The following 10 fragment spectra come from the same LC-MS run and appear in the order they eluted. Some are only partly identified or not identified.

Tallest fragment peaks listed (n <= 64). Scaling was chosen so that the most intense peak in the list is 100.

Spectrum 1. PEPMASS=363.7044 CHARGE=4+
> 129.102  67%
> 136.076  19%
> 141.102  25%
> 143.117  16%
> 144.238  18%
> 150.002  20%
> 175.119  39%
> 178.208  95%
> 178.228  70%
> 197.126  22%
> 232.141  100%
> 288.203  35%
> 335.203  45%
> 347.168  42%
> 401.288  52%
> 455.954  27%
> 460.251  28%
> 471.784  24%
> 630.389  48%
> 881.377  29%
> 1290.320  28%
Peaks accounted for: 232.141 y2, 347.168 y3, 175.119 y1, 460.251 y4
Putative peptide: KLLEHK(gg)EIDGR (very likely, 85%); K(gg)LLEHKEIDGR (long shot, 5%)
Localization is not certain.
Calculated mass: 1450.7892 Da | Mass error: -0.5 ppm | Bonds covered: 4 of 10 | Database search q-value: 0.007 | Species: Homo sapiens | Order taken from the database: K1-E7

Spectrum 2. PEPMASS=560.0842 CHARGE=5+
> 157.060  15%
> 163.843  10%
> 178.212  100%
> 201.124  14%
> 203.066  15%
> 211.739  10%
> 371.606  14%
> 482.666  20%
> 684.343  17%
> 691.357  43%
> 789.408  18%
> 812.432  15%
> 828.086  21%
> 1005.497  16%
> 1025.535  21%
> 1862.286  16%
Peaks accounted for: 691.357 y12^2+, 1025.535 y17^2+, 789.408 y20^3+, 812.432 y13^2+, 203.066 b2
Putative peptide: SDLDTSKPLSEK(gg)PITHKVEEEDGK (toss-up, 60%)

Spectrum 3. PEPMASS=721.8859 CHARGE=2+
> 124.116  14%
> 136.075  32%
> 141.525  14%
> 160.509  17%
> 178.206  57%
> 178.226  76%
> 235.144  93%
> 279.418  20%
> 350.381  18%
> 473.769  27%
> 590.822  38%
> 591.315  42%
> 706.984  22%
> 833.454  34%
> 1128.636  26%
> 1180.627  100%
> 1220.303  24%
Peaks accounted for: 1180.627 y10, 235.144 a2, 591.315 y6, 590.822 y10^2+, 833.454 y7, 136.075 imm. Y, 473.769 y8^2+
Putative peptide: YVSFLK(gg)QTSGAK (likely, 70%); YVSFLKQTSGAK(gg) (long shot, 15%)
Localization is not certain.
Species: Homo sapiens

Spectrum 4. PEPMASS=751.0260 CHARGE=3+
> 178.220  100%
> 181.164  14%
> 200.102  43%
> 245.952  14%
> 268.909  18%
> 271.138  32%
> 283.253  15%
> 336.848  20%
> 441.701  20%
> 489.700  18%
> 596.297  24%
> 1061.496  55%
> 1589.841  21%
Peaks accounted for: 1061.496 y9, 200.102 b2, 271.138 b3, 596.297 y5
Putative peptide: AQAYQTGK(gg)DISTNYYASQK (toss-up, 60%)

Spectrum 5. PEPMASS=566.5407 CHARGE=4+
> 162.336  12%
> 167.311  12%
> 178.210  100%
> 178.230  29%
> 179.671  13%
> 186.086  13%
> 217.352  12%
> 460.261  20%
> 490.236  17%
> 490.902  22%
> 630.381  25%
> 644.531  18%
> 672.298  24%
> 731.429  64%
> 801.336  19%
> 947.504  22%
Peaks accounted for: 731.429 y6, 630.381 y5, 672.298 b5, 801.336 b6
Putative peptide: EREEQETTSSK(gg)ITELQLK (toss-up, 60%)

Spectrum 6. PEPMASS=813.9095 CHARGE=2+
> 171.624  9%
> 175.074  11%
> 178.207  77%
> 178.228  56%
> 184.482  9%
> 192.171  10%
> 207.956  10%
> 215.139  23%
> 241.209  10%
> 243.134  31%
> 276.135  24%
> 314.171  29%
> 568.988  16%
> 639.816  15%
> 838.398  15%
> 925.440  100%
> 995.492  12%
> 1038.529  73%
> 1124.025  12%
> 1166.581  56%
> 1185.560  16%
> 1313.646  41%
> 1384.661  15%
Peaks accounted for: 925.440 y6, 1038.529 y7, 1166.581 y8, 1313.646 y9, 243.134 b2, 314.171 b3, 276.135 int. FQ, 215.139 a2, 838.398 y5
Putative peptide: ELAFQISK(gg)EYER (near certain, 99%)
Calculated mass: 1625.8049 Da | Mass error: -0.3 ppm | Bonds covered: 6 of 11 | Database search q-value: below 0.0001 | Order taken from the database: E1-L2, K8-R12

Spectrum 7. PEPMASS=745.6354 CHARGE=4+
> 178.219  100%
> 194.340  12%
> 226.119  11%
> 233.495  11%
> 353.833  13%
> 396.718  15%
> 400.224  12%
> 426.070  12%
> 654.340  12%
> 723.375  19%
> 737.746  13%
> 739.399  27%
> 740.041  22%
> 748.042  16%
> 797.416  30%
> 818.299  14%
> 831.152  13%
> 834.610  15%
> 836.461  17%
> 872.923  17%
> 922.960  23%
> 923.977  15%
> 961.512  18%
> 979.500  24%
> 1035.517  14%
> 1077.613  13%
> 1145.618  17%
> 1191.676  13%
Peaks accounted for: 797.416 b6, 979.500 y18^2+, 922.960 y17^2+, 961.512 y9, 1145.618 y11
Putative peptide: TPVK(gg)EQPQLTSTC(cam)HIAISNSENLLGK (toss-up, 60%)

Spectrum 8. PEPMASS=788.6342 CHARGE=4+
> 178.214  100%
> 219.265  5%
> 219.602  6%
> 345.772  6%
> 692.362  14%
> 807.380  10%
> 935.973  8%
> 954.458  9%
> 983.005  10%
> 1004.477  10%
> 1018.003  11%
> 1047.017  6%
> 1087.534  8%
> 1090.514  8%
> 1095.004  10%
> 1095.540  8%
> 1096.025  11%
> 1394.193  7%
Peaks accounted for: 692.362 y6, 1018.003 b17^2+, 807.380 y7, 1095.004 y19^2+, 954.458 y8, 935.973 b16-NH3^2+, 1090.514 b18-H2O^2+
Putative peptide: EIHPPFK(gg)PATGRPEDTFYFDPEFTAK (toss-up, 60%)

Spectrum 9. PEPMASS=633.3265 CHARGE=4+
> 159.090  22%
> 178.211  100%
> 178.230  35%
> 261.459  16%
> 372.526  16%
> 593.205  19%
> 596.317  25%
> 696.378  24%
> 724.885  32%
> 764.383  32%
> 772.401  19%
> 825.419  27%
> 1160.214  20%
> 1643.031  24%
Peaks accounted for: 764.383 y6, 724.885 y14^2+, 825.419 b8, 596.317 y11^2+, 696.378 y13^2+, 159.090 imm. W
Putative peptide: MAHLAMAVAWGTVSGIAVDTHVHR (toss-up, 60%)

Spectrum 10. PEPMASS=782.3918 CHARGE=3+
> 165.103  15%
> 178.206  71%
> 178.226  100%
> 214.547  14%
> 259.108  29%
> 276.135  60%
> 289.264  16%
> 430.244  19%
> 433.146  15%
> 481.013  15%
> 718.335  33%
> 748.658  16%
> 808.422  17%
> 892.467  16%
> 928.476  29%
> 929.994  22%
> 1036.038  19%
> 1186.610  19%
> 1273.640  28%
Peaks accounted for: 276.135 b2, 718.335 y6, 259.108 b2-NH3, 928.476 y16^2+, 1273.640 y10, 430.244 y3
Putative peptide: FQVDPSGEIVELAK(gg)GAC(cam)PWK (very likely, 90%)
Calculated mass: 2344.1522 Da | Mass error: +0.6 ppm | Bonds covered: 5 of 19 | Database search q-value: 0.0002 | Species: Homo sapiens | Order taken from the database: F1-Q2, V3-D4, P5-V10, E11-K14, G15-C17, P18-K20

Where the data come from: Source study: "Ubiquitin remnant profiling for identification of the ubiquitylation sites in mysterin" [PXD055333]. The sample was obtained from Homo sapiens. Protein digestion was performed with trypsin. Data were collected with HCD fragmentation on Orbitrap Fusion Lumos.